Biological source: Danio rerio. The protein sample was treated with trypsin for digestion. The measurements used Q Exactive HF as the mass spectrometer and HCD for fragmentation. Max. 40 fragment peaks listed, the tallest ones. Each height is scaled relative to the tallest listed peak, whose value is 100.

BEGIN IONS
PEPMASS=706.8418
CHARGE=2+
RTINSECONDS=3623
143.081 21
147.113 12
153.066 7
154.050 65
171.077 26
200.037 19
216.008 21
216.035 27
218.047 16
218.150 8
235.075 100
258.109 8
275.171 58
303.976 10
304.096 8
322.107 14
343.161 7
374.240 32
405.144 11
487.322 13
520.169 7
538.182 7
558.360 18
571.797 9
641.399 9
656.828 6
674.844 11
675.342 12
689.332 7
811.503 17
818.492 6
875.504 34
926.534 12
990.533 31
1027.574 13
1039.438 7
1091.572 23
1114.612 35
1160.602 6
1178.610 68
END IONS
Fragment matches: y_1 +K at 147.113 | y_2 +A at 218.150 | y_3 +G at 275.171 | y_4 +V at 374.240 | y_5 +L at 487.322 | y_6 +A at 558.360 | y_9 +GLM[+15.9949] at 875.504 | y_10 +D at 990.533 | y_11 +T at 1091.572 | y_12 +S at 1178.610 | b_2 +SM[+15.9949] at 235.075 | b_3 +S at 322.107 | b_5 +TD at 538.182 | b_10 at 1039.438 | y_7-64 at 641.399 | y_9-64 at 811.503 | y_10-64 at 926.534 | y_11-64 at 1027.574 | y_12-64 at 1114.612 | y_12-18 at 1160.602 | b_2-64 at 171.077 | b_3-64 at 258.109 | b_3-18 at 304.096 | b_4-18 at 405.144 | b_5-18 at 520.169 | parent-64^2+ at 674.844 | parent-64^2+ 13C at 675.342
First choice: SM[+15.9949]STDGLM[+15.9949]ALVGAK
Posterior probability: 99%
Theoretical neutral mass: 1411.6687 Da | Error: +0.2 ppm | Explained intensity: 73% | Backbone bonds with an ion: 10 of 13 | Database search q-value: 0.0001 | Protein match: Citrate synthase, mitochondrial (cs, Q7ZVY5) | Location: 453-466 | Species: Danio rerio | Observed mass: 1411.669 Da | Order not fixed by the main ion series: S1-M2, G6-M8